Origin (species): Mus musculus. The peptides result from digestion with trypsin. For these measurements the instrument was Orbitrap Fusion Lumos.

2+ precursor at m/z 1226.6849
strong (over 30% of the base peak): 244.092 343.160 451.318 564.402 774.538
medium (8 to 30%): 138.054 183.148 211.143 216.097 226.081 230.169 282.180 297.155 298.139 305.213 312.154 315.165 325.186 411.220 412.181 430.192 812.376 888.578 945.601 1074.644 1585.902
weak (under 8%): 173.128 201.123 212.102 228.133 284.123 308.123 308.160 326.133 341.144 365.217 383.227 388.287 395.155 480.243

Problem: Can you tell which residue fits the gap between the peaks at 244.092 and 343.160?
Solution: Spacing 99.068 -> valine (V), residue mass 99.068.

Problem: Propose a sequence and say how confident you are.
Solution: NEVSLNPLPLATEEGNPLLK[TMTpro], 0.99

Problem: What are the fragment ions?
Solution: {"451.318": "y(1)", "564.402": "y(2)", "774.538": "y(4)", "888.578": "y(5)", "945.601": "y(6)", "1074.644": "y(7)", "1585.902": "y(12)", "244.092": "b(2)", "343.160": "b(3)", "430.192": "b(4)", "226.081": "b(2)-H2O", "326.133": "b(3)-NH3", "412.181": "b(4)-H2O", "216.097": "a(2)", "315.165": "a(3)", "173.128": "SL-CO internal", "183.148": "PL-CO internal", "201.123": "SL internal", "211.143": "PL internal", "212.102": "NP internal", "228.133": "LN internal", "282.180": "PLA internal", "325.186": "LNP internal", "383.227": "PLAT internal", "305.213": "tag ion"}

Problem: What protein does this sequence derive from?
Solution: Neutral amino acid transporter B(0) (Slc1a5, P51912), residues 515 to 534.

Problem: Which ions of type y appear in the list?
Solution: y1, y2, y4, y5, y6, y7 and y12.

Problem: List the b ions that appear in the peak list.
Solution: b2, b3 and b4.

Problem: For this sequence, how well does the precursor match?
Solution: Theoretical m/z 1226.6845; mass error +0.3 ppm.